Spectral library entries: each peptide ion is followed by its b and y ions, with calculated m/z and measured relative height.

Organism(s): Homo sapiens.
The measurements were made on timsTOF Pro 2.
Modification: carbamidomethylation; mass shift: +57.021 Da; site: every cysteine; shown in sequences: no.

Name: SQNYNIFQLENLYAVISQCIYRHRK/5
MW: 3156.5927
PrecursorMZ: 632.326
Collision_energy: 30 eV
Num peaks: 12
516.780 38 y7²⁺
607.247 5 b5
624.325 35 y9²⁺
680.867 100 y10²⁺
720.331 57 b6
765.920 47 y12²⁺
847.451 43 y13²⁺
867.400 13 b7
872.521 24 y6
903.993 56 y14²⁺
961.015 56 y15²⁺
1025.536 36 y16²⁺

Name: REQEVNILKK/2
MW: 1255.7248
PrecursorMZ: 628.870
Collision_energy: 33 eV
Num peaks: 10
275.208 100 y2
388.292 41 y3
543.252 50 b4
615.419 89 y5
714.487 59 y6
756.363 69 b6
869.448 33 b7
982.532 63 b8
1100.631 63 y9
1110.627 63 b9

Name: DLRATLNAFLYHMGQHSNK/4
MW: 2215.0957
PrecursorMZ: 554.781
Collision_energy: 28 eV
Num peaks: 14
551.248 81 y9²⁺
557.304 80 b5
607.790 70 y10²⁺
613.305 100 y5
670.327 7 y6
670.388 21 b6
681.325 86 y11²⁺
716.843 60 y12²⁺
784.431 90 b7
801.367 74 y7
855.468 47 b8
938.426 35 y8
1002.537 48 b9
1101.489 58 y9

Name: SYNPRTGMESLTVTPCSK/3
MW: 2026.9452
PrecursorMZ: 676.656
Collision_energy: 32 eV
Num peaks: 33
251.103 42 b2
296.642 40 y5²⁺
346.176 34 y6²⁺
365.146 39 b3
388.688 25 b7²⁺
394.175 18 y3
396.700 39 y7²⁺
454.208 36 b8²⁺
491.228 66 y4
518.729 39 b9²⁺
561.279 30 y10²⁺
562.245 34 b10²⁺
592.276 64 y5
618.788 33 b11²⁺
655.310 12 y12²⁺
669.311 21 b12²⁺
691.344 50 y6
705.834 29 y13²⁺
718.846 29 b13²⁺
719.347 24 b6
769.369 39 b14²⁺
776.369 24 b7
792.392 100 y7
832.411 41 y15²⁺
889.432 19 y16²⁺
905.476 24 y8
907.409 37 b8
992.508 36 y9
1036.452 41 b9
1121.551 13 y10
1123.484 13 b10
1236.568 16 b11
1337.615 22 b12

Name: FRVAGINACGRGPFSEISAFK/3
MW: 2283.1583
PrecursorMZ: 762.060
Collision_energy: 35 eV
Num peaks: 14
365.218 56 y3
452.250 58 y4
630.325 97 b12²⁺
728.356 46 y13²⁺
752.385 54 b14²⁺
781.409 64 y7
795.902 100 b15²⁺
829.468 60 b8
860.423 58 b16²⁺
916.965 71 b17²⁺
960.481 91 b18²⁺
995.999 97 b19²⁺
1069.052 74 y20²⁺
1069.534 49 b20²⁺

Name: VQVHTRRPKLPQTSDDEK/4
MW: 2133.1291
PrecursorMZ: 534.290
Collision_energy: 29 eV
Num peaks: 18
228.134 41 b2
276.155 43 y2
347.648 27 y6²⁺
391.182 39 y3
439.259 33 b7²⁺
460.204 37 y8²⁺
506.209 13 y4
551.833 50 b9²⁺
593.241 45 y5
608.375 30 b10²⁺
694.289 100 y6
720.931 19 b12²⁺
771.455 3 b13²⁺
835.945 39 y14²⁺
872.484 22 b15²⁺
904.474 13 y15²⁺
919.400 13 y8
929.998 27 b16²⁺

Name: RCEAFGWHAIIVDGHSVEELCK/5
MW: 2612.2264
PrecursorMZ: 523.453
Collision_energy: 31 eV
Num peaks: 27
307.143 59 y2
317.139 44 b2
420.228 30 y3
446.182 42 b3
501.240 52 y8²⁺
517.219 63 b4
522.727 48 b8²⁺
529.750 38 y9²⁺
549.270 71 y4
558.246 100 b9²⁺
614.788 42 b10²⁺
636.798 64 y11²⁺
664.287 60 b5
671.330 50 b11²⁺
678.313 37 y5
693.340 11 y12²⁺
749.882 42 y13²⁺
777.381 51 y6
778.377 11 b13²⁺
785.401 19 y14²⁺
864.413 42 y7
907.388 55 b7
1001.472 42 y8
1115.484 33 b9
1173.521 46 y10
1272.589 11 y11
1385.673 37 y12